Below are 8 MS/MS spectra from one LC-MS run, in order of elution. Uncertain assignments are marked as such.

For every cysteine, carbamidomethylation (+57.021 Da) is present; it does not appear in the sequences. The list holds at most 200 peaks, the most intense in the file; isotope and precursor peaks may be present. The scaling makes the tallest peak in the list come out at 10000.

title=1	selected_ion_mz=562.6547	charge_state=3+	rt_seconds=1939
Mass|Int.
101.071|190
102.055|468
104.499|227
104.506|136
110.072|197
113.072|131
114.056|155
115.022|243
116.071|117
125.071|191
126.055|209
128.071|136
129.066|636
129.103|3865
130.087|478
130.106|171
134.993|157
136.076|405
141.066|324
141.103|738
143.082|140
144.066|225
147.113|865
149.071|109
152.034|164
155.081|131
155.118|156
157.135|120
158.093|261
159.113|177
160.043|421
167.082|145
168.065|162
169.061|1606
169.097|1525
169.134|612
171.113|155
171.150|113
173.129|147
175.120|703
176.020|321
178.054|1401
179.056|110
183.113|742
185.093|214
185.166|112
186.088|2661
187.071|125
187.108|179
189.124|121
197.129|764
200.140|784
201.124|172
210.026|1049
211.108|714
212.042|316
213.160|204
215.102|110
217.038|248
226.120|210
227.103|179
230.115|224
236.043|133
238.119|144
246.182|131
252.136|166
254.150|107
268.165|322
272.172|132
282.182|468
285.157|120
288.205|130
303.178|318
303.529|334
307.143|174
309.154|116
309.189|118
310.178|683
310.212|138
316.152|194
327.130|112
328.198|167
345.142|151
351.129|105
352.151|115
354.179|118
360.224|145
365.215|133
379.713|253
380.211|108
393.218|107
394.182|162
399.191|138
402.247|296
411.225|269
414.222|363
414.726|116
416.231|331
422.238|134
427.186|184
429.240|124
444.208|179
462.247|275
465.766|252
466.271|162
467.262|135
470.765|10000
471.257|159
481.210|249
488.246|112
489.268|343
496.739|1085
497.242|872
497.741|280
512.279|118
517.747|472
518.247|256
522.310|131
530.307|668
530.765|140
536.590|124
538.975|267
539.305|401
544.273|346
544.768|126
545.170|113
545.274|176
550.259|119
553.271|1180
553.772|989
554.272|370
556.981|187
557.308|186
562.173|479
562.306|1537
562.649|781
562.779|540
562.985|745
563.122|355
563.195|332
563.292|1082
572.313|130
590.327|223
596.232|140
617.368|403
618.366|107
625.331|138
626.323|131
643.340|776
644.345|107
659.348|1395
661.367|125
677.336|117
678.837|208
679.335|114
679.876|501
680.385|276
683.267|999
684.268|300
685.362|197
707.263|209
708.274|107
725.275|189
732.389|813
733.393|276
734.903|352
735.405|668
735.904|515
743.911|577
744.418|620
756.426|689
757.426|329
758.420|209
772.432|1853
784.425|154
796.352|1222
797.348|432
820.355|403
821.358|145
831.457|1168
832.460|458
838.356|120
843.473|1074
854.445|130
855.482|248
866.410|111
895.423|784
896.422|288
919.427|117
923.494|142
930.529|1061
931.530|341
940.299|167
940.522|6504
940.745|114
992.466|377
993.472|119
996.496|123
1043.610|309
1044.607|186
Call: no confident match

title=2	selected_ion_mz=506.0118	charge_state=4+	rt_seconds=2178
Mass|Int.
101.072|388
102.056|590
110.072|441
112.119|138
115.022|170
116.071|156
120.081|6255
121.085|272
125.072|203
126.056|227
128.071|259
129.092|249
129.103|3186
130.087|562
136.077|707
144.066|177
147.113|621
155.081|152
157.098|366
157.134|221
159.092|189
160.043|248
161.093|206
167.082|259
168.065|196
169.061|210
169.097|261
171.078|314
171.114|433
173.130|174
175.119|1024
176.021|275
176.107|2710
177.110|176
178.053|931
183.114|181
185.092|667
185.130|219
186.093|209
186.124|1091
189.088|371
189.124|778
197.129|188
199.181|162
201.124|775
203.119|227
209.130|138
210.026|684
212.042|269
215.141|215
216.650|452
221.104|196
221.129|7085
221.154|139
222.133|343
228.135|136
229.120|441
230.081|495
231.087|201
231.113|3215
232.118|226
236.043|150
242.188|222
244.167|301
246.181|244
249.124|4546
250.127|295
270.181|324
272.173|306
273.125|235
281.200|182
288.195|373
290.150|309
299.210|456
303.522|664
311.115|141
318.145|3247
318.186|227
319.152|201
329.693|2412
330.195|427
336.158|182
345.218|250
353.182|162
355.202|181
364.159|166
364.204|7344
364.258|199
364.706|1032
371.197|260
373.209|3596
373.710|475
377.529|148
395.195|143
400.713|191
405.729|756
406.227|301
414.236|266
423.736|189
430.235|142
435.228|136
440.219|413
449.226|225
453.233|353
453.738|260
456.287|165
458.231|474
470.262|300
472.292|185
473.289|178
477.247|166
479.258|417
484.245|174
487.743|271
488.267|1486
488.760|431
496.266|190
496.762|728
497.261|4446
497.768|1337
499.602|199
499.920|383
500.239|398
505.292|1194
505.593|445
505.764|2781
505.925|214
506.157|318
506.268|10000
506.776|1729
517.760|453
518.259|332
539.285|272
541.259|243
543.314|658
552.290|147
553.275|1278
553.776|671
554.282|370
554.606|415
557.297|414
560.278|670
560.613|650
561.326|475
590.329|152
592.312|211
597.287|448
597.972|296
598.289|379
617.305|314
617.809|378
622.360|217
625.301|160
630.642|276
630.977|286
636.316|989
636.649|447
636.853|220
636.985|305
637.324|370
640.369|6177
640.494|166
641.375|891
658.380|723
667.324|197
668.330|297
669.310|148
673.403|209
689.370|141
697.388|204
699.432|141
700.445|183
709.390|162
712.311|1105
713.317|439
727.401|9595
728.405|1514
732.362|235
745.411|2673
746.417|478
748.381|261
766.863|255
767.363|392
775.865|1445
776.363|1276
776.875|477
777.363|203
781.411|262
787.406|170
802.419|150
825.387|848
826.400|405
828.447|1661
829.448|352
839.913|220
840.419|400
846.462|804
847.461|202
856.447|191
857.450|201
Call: IDIKSETQAEQEYGRPR with an M+1 precursor (0.85)
PTMs: none
Molecular formula: C85H138N26O31
Cleavages seen: 10 of 16
Residues the ladder does not order: S5-T7, Q11-R15
Fragment assignments: 175.119 (y1), 272.173 (y2), 453.233 (y7 2+), 517.760 (y8 2+), 553.275 (y9 2+), 617.305 (y10 2+), 775.865 (y13 2+), 839.913 (y14 2+), 560.278 (y14 3+), 597.972 (y15 3+), 636.316 (y16 3+), 229.120 (b2), 766.863 (y13-H2O 2+), 201.124 (a2), 505.764 (precursor 4+), 101.072 (imm(Q)), 102.056 (imm(E)), 136.077 (imm(Y)), 453.738 (y7 2+ 13C), 518.259 (y8 2+ 13C), 553.776 (y9 2+ 13C), 554.282 (y9 2+ 13C2), 560.613 (y14 3+ 13C), 617.809 (y10 2+ 13C), 636.649 (y16 3+ 13C), 636.985 (y16 3+ 13C2), 637.324 (y16 3+ 13C3), 767.363 (y13-H2O 2+ 13C), 776.363 (y13 2+ 13C), 840.419 (y14 2+ 13C)

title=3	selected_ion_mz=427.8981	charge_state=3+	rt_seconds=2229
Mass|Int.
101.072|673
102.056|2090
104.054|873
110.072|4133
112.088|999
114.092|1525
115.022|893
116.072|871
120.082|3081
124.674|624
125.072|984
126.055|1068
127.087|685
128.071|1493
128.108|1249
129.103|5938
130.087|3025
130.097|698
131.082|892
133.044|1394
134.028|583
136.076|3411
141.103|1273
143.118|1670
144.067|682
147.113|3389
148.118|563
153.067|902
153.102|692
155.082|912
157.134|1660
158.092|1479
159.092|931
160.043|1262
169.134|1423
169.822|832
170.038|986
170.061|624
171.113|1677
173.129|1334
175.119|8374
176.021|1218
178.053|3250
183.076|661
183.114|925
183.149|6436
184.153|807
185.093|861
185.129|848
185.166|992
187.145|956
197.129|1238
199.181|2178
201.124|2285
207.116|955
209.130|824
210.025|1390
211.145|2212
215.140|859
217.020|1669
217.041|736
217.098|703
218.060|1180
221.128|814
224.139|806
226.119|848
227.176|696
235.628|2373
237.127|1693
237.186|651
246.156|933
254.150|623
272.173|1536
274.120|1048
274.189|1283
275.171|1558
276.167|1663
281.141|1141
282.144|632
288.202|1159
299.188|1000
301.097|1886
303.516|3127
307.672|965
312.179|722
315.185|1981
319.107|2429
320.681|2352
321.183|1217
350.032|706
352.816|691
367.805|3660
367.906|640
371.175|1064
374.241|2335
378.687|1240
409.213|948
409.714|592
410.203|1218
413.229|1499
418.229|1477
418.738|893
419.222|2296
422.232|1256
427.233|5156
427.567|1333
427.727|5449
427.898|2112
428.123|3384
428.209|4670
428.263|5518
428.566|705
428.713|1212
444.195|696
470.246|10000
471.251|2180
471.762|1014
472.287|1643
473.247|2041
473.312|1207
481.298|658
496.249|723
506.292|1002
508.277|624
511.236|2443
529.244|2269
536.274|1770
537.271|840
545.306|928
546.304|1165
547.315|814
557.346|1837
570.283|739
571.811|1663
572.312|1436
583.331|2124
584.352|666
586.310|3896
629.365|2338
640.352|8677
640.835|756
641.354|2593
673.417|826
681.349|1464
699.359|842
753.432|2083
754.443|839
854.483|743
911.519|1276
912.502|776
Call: PLCGTIGIGHTR (0.99)
PTMs: only the fixed ones
Molecular formula: C54H92N18O16S
Cleavages seen: 10 of 11
Cleavage: one end was not made by the enzyme
Residues the ladder does not order: P1-L2
Fragment assignments: 175.119 (y1), 276.167 (y2), 413.229 (y3), 207.116 (y3 2+), 470.246 (y4), 235.628 (y4 2+), 583.331 (y5), 640.352 (y6), 320.681 (y6 2+), 753.432 (y7), 854.483 (y8), 911.519 (y9), 536.274 (y10 2+), 211.145 (b2), 371.175 (b3), 529.244 (b5), 699.359 (b7), 158.092 (y1-NH3), 418.738 (y8-H2O 2+), 511.236 (b5-H2O), 681.349 (b7-H2O), 183.149 (a2), 427.898 (precursor 3+), 301.097 (internal CGT-H2O), 319.107 (internal CGT), 110.072 (imm(H)), 112.088 (imm(R-NH3)), 133.044 (imm(C(cam))), 184.153 (a2 13C), 321.183 (y6 2+ 13C), 471.251 (y4 13C), 641.354 (y6 13C)

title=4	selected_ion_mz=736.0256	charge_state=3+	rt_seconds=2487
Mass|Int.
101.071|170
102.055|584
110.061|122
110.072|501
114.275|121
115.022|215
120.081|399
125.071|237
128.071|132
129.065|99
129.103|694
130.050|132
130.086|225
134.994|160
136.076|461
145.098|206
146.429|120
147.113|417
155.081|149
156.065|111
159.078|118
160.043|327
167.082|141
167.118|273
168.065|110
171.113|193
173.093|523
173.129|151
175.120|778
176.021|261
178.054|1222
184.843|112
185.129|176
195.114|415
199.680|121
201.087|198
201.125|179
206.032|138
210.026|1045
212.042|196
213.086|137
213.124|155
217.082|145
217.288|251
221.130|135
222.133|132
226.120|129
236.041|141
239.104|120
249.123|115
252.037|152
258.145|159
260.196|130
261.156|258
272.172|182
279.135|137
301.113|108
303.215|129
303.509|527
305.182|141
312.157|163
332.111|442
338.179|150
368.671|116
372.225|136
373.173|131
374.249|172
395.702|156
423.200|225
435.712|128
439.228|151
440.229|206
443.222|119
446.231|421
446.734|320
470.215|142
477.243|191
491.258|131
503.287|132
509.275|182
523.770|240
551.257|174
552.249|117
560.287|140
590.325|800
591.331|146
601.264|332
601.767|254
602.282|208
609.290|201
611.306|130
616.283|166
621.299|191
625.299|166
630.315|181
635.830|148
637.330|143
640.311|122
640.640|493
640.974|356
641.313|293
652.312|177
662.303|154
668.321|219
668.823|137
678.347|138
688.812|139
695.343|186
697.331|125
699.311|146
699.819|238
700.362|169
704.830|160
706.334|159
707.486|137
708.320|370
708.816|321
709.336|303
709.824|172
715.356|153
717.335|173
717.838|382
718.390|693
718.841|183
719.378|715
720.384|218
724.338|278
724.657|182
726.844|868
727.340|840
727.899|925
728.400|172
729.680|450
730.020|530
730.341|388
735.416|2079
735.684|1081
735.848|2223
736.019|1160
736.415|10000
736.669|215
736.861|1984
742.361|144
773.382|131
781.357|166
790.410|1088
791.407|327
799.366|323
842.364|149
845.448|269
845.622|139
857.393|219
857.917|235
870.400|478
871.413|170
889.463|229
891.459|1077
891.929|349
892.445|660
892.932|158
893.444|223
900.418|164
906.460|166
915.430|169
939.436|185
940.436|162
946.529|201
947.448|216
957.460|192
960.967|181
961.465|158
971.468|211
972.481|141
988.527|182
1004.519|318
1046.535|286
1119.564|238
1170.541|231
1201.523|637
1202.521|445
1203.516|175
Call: DGIHGATFASEDLTAESEAKR with an M+1 precursor (0.99)
PTMs: none
Molecular formula: C92H145N27O36
Cleavages seen: 17 of 20
Residues the ladder does not order: D1-I3, G5-A6
Fragment assignments: 175.120 (y1), 303.215 (y2), 374.249 (y3), 503.287 (y4), 590.325 (y5), 719.378 (y6), 790.410 (y7), 395.702 (y7 2+), 891.459 (y8), 446.231 (y8 2+), 1004.519 (y9), 1119.564 (y10), 560.287 (y10 2+), 668.321 (y12 2+), 891.929 (y17 2+), 640.640 (y18 3+), 423.200 (b4), 551.257 (b6), 652.312 (b7), 799.366 (b8), 870.400 (b9), 435.712 (b9 2+), 957.460 (b10), 1201.523 (b12), 601.264 (b12 2+), 708.320 (b14 2+), 773.382 (y7-NH3), 616.283 (y11-NH3 2+), 781.357 (b8-H2O), 939.436 (b10-H2O), 470.215 (b10-H2O 2+), 699.311 (b14-H2O 2+), 258.145 (a3), 729.680 (precursor-H2O 3+), 735.684 (precursor 3+), 332.111 (internal SED), 102.055 (imm(E)), 110.072 (imm(H)), 120.081 (imm(F)), 446.734 (y8 2+ 13C), 591.331 (y5 13C), 601.767 (b12 2+ 13C), 640.974 (y18 3+ 13C), 641.313 (y18 3+ 13C2), 668.823 (y12 2+ 13C), 699.819 (b14-H2O 2+ 13C), 708.816 (b14 2+ 13C), 720.384 (y6 13C), 730.020 (precursor-H2O 3+ 13C), 736.019 (precursor 3+ 13C), 791.407 (y7 13C), 940.436 (b10-H2O 13C), 1202.521 (b12 13C), 1203.516 (b12 13C2)

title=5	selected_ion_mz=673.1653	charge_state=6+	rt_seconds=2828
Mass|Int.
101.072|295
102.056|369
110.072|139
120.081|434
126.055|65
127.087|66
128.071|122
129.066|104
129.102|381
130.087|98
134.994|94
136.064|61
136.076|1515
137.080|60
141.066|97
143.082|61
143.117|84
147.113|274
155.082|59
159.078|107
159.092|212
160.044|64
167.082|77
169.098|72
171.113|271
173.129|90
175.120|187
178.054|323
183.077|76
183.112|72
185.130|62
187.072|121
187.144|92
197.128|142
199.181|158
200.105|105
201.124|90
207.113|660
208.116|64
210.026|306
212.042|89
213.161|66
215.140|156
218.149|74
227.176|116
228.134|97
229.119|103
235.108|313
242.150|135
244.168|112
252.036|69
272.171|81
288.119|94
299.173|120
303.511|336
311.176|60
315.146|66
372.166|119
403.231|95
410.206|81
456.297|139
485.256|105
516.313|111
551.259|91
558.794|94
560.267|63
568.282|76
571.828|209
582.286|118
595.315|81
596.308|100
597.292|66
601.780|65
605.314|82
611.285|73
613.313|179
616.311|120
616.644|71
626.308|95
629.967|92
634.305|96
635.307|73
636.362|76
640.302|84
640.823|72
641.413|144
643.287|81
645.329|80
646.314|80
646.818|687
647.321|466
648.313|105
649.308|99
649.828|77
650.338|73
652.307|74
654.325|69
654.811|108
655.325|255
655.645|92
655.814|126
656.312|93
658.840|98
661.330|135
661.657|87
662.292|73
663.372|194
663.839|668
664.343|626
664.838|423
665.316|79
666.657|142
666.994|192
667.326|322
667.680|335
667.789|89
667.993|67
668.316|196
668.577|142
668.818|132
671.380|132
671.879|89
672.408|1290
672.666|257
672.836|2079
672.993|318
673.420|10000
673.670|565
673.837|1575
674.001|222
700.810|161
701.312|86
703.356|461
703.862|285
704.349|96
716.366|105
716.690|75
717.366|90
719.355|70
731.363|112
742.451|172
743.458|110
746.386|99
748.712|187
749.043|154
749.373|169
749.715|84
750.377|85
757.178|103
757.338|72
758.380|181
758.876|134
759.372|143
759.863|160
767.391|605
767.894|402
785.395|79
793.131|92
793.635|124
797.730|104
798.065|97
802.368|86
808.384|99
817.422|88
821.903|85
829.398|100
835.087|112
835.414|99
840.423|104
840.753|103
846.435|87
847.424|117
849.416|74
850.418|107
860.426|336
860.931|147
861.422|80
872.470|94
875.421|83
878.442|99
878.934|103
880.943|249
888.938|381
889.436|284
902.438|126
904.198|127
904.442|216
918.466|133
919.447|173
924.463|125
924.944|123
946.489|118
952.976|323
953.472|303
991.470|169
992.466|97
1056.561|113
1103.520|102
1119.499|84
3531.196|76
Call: YAGETLDIHGGGNDLQFPHHECEIAQSEALTGKPLAR with an M+2 precursor (0.85)
PTMs: only the fixed ones
Molecular formula: C174H267N51O58S
Cleavages seen: 14 of 36
Residues the ladder does not order: Y1-A2, G3-N13, H19-E21, C22-I24, A25-Q26, S27-L30, G32-K33, P34-A36
Fragment assignments: 175.120 (y1), 456.297 (y4), 641.413 (y6), 742.451 (y7), 571.828 (y11 2+), 671.380 (y13 2+), 872.470 (y16 2+), 716.366 (y19 3+), 748.712 (y20 3+), 797.730 (y21 3+), 840.423 (y22 3+), 235.108 (b2), 643.287 (b13 2+), 700.810 (b14 2+), 757.338 (b15 2+), 207.113 (a2), 288.119 (internal GET), 101.072 (imm(Q)), 102.056 (imm(E)), 110.072 (imm(H)), 120.081 (imm(F)), 136.076 (imm(Y)), 137.080 (imm(Y) 13C), 208.116 (a2 13C), 671.879 (y13 2+ 13C), 701.312 (b14 2+ 13C), 743.458 (y7 13C), 749.043 (y20 3+ 13C), 749.373 (y20 3+ 13C2), 798.065 (y21 3+ 13C), 840.753 (y22 3+ 13C)

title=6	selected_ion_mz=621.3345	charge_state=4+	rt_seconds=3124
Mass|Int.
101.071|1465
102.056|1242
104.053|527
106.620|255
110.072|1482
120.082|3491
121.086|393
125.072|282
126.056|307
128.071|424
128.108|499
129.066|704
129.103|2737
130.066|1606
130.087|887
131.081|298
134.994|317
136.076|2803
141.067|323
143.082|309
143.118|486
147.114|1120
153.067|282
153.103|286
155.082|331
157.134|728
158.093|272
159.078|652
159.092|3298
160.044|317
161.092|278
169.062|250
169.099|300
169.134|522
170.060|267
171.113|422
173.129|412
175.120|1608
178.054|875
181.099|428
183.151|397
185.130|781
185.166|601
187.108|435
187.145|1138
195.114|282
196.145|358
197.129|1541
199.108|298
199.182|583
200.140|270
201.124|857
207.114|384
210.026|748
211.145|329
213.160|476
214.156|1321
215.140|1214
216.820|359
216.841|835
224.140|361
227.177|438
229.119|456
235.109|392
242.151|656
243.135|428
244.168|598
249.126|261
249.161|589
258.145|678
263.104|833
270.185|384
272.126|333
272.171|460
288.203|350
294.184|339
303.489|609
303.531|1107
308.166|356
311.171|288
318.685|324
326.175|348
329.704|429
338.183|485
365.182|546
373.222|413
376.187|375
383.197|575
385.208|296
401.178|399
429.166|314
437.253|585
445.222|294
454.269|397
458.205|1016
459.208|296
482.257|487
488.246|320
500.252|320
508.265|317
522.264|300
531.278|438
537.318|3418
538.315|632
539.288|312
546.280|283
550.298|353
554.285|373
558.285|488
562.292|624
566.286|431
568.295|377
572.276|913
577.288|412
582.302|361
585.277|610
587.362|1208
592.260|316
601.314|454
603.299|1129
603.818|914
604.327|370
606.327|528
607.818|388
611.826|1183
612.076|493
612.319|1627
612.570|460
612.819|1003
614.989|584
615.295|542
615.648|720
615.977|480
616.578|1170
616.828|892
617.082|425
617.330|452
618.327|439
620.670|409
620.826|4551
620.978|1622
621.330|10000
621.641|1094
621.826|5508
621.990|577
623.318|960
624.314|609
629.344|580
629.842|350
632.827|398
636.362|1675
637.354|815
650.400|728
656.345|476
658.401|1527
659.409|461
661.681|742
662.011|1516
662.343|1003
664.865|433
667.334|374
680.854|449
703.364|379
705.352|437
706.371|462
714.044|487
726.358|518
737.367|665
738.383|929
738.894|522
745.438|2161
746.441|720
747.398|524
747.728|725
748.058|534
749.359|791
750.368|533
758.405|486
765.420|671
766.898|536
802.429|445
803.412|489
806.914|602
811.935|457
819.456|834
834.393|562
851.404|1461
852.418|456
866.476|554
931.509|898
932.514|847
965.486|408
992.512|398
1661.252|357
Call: QLTGVLADAHFAPTQWSAGNLRK with an M+1 precursor (0.90)
PTMs: none
Molecular formula: C111H173N33O32
Cleavages seen: 11 of 22
Residues the ladder does not order: Q1-L2, T3-V5, L6-A9, P13-Q15, G19-R22
Fragment assignments: 147.114 (y1), 587.362 (y5), 294.184 (y5 2+), 658.401 (y6), 329.704 (y6 2+), 745.438 (y7), 373.222 (y7 2+), 931.509 (y8), 311.171 (y8 3+), 629.344 (y11 2+), 664.865 (y12 2+), 738.383 (y13 2+), 806.914 (y14 2+), 661.681 (y18 3+), 747.398 (y21 3+), 242.151 (b2), 129.103 (y1-H2O), 130.087 (y1-NH3), 200.140 (y3-NH3 2+), 656.345 (y12-NH3 2+), 224.140 (b2-H2O), 326.175 (b3-NH3), 383.197 (b4-NH3), 482.257 (b5-NH3), 568.295 (b11-H2O 2+), 603.818 (b12-H2O 2+), 703.364 (b14-NH3 2+), 766.898 (b15-H2O 2+), 101.071 (a1), 214.156 (a2), 616.578 (precursor-H2O 4+), 616.828 (precursor-NH3 4+), 258.145 (internal TGV), 270.185 (internal GVL), 110.072 (imm(H)), 120.082 (imm(F)), 159.092 (imm(W)), 121.086 (imm(F) 13C), 617.082 (precursor-NH3 4+ 13C), 617.330 (precursor-NH3 4+ 13C2), 629.842 (y11 2+ 13C), 659.409 (y6 13C), 662.011 (y18 3+ 13C), 662.343 (y18 3+ 13C2), 746.441 (y7 13C), 747.728 (y21 3+ 13C), 748.058 (y21 3+ 13C2), 932.514 (y8 13C)

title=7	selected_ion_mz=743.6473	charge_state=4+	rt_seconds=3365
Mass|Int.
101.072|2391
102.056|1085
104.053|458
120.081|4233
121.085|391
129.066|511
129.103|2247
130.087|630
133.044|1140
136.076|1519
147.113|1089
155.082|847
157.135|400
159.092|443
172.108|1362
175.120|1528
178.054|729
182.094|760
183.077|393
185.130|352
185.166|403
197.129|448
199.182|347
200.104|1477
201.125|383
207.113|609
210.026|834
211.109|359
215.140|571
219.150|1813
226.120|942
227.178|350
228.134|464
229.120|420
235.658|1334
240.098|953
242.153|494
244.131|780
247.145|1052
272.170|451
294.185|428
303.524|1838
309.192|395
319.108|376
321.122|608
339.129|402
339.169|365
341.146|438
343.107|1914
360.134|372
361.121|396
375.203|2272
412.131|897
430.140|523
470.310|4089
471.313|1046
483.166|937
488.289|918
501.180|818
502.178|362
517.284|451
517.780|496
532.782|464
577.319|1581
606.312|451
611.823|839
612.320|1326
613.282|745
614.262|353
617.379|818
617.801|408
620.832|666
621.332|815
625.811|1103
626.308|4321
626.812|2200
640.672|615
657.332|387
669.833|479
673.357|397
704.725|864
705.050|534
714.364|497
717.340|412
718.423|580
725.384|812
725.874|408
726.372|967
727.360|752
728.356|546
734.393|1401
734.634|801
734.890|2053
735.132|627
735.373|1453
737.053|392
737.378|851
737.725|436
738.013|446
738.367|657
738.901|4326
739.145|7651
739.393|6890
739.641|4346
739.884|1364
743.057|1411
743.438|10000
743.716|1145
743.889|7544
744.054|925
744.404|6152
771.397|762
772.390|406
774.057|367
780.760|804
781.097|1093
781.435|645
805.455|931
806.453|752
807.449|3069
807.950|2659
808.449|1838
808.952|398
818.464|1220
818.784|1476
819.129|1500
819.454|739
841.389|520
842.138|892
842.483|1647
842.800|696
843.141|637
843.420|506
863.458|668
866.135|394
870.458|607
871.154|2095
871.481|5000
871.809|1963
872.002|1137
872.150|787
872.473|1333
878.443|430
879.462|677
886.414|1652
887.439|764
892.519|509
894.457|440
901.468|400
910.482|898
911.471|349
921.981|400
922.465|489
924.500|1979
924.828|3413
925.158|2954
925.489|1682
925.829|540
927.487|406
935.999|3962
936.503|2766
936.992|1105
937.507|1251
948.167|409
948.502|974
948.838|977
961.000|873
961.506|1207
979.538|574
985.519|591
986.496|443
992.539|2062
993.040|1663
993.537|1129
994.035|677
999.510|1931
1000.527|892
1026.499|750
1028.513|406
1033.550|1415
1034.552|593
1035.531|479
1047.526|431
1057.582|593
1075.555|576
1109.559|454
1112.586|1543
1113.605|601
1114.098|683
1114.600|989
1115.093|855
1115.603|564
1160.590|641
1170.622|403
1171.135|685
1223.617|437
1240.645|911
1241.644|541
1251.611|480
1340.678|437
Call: QACSALIDKLEQPVRVEPMSTFPVVR with an M+1 precursor (0.99)
PTMs: only the fixed ones
Molecular formula: C130H216N36O39S2
Cleavages seen: 17 of 25
Residues the ladder does not order: I7-D8, P13-E17, P18-M19, P23-V25
Fragment assignments: 175.120 (y1), 470.310 (y4), 235.658 (y4 2+), 617.379 (y5), 309.192 (y5 2+), 718.423 (y6), 805.455 (y7), 1033.550 (y9), 517.284 (y9 2+), 807.449 (y14 2+), 871.481 (y15 2+), 935.999 (y16 2+), 992.539 (y17 2+), 704.725 (y18 3+), 780.760 (y20 3+), 818.464 (y21 3+), 842.138 (y22 3+), 871.154 (y23 3+), 924.500 (y24 3+), 948.167 (y25 3+), 200.104 (b2), 360.134 (b3), 927.487 (y16-NH3 2+), 182.094 (b2-H2O), 183.077 (b2-NH3), 343.107 (b3-NH3), 430.140 (b4-NH3), 501.180 (b5-NH3), 613.282 (b6-H2O), 614.262 (b6-NH3), 726.372 (b7-H2O), 841.389 (b8-H2O), 606.312 (b11-H2O 2+), 961.000 (b17-NH3 2+), 101.072 (a1), 172.108 (a2), 738.901 (precursor-H2O 4+), 739.145 (precursor-NH3 4+), 157.135 (internal AL-CO), 185.130 (internal AL), 197.129 (internal PV), 199.182 (internal LI-CO), 201.125 (internal ID-CO), 226.120 (internal QP), 227.178 (internal LI), 229.120 (internal ID), 244.131 (internal DK), 319.108 (internal ACS), 102.056 (imm(E)), 104.053 (imm(M)), 120.081 (imm(F)), 133.044 (imm(C(cam))), 121.085 (imm(F) 13C), 471.313 (y4 13C), 739.393 (precursor-NH3 4+ 13C), 739.641 (precursor-NH3 4+ 13C2), 781.097 (y20 3+ 13C), 781.435 (y20 3+ 13C2), 806.453 (y7 13C), 807.950 (y14 2+ 13C), 808.449 (y14 2+ 13C2), 808.952 (y14 2+ 13C3), 924.828 (y24 3+ 13C), 925.158 (y24 3+ 13C2), 925.489 (y24 3+ 13C3), 936.503 (y16 2+ 13C), 948.502 (y25 3+ 13C), 948.838 (y25 3+ 13C2), 961.506 (b17-NH3 2+ 13C), 993.040 (y17 2+ 13C), 993.537 (y17 2+ 13C2), 994.035 (y17 2+ 13C3), 1034.552 (y9 13C)

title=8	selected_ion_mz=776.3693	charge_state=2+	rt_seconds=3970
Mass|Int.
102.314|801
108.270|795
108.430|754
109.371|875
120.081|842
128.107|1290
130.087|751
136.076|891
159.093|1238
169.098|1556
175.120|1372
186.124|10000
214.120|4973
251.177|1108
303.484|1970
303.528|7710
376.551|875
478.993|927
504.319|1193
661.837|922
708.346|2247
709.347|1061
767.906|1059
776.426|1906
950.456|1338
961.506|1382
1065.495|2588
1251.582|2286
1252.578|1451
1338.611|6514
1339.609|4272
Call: unidentified

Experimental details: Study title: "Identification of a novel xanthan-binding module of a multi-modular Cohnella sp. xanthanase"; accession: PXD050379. Sample organism: Cohnella sp. Culture supernatants in LDS buffer, short NuPAGE run, in-gel trypsin digestion; nanoLC C18 110 min gradient on Q Exactive HF-X, positive DDA HCD; MaxQuant LFQ. Recorded for this sample: strain: 56 VKM B-36720; genome: JAZDQE000000000; material: culture supernatant (secretome); extract: in-gel tryptic digest. Protein digestion was performed with trypsin. Tandem mass spectra were obtained by HCD.